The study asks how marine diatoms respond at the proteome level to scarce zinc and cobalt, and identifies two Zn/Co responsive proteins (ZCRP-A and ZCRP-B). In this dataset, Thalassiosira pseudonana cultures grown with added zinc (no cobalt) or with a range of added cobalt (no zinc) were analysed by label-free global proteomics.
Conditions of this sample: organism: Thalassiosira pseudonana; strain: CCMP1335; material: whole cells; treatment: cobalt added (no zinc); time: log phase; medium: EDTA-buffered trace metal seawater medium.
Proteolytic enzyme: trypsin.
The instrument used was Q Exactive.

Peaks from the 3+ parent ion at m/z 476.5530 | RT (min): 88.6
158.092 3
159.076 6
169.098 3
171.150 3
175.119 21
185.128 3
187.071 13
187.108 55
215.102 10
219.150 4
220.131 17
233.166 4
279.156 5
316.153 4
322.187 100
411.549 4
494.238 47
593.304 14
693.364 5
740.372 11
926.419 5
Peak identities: 175.119 [y1], 322.187 [y2], 494.238 [y4], 593.304 [y5], 740.372 [y6], 215.102 [b2], 316.153 [b3], 158.092 [y1-NH3], 187.108 [a2], 159.076 [int TG], 187.071 [int GE]
Rank 1: DVTGEGEFVGDFR, probability 99%
PTMs: none; Elemental formula: C62H90N16O23; Calculated mass: 1426.6365 Da; Error: +0.5 ppm; Backbone bonds with an ion: 7 of 12; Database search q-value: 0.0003; Precursor neutral mass: 1426.637 Da; Residues the ladder does not order: D1-V2, G4-E7, G10-D11